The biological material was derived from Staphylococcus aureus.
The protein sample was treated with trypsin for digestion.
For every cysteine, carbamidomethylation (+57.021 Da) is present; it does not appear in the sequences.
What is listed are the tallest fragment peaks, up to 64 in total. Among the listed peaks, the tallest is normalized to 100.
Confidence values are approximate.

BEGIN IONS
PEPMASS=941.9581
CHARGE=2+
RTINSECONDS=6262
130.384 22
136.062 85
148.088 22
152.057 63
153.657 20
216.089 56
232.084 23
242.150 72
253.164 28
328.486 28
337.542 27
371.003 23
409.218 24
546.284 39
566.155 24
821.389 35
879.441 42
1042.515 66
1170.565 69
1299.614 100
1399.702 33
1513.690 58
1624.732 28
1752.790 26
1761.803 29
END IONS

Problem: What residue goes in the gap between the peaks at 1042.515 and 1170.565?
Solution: The difference is 128.050, which corresponds to glutamine (Q), residue mass 128.059.

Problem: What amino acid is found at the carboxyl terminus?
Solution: R, that is, arginine.

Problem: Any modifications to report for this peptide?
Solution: No, none.

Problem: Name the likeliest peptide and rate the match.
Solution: LQQDVEQYGLYHAYR
Reliability: 99%

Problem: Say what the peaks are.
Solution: {"409.22": "y3", "546.28": "y4", "879.44": "y7", "1042.52": "y8", "1170.57": "y9", "1299.61": "y10", "1513.69": "y12", "821.39": "y13++", "242.15": "b2", "1624.73": "y13-NH3", "1752.79": "y14-NH3"}

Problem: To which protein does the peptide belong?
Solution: Ribonucleoside-diphosphate reductase (rir1, Q9Z5C8), residues 579 to 593 (other genes whose proteins hold it: 4).